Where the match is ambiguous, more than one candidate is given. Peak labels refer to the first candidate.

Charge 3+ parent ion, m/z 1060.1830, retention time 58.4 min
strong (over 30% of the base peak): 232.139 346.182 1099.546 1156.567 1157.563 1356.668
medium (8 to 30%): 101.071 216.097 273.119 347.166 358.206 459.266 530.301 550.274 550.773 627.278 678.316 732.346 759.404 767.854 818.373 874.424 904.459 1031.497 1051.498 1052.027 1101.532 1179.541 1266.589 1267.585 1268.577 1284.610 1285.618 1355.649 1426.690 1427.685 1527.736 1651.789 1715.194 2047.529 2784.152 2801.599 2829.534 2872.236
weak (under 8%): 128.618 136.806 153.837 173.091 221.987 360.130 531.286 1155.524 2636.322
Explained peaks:
mz,ion
232.139,y2
346.182,y3
459.266,y4
530.301,y5
759.404,y7
874.424,y8
1099.546,y10
550.274,y10^2
1156.567,y11
1284.610,y12
1355.649,y13
1426.690,y14
1527.736,y15
216.097,b2
273.119,b3
678.316,b5
1266.589,b11
1651.789,b16
1267.585,y12-17
818.373,b7-18
732.346,b14-18^2
767.854,b15-18^2
1031.497,b21-18^2
173.091,int(TA)
101.071,immonium Q
550.773,y10^2 isotope
1157.563,y11 isotope
1268.577,y12-17 isotope
1285.618,y12 isotope
1427.685,y14 isotope
Proposed peptides:
  SQGYK(+114.04)ASTSEIGASAVTAAQGPQDTQALNGR	0.99
Modified residues: a diglycine remnant of ubiquitin on K5; Molecular formula: C130H212N42O51; Error: -0.5 ppm; Backbone bonds with an ion: 16 of 30; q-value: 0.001; Residues whose order the peaks leave open: S1-Q2, Y4-K5, A6-I11, G12-V16, P22-Q23, T25-Q26, G30-R31

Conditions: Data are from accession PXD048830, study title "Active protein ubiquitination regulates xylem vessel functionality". The sample comes from Arabidopsis thaliana. Recorded for this sample: material: seedling; treatment: dexamethasone (DEX); dose: 10 uM; time: 6 h; medium: Murashige and Skoog medium; extract: ubiquitin remnant (K-ε-GG) peptide immunoprecipitation. Protease used: trypsin. Data were collected with HCD fragmentation on Q Exactive Plus.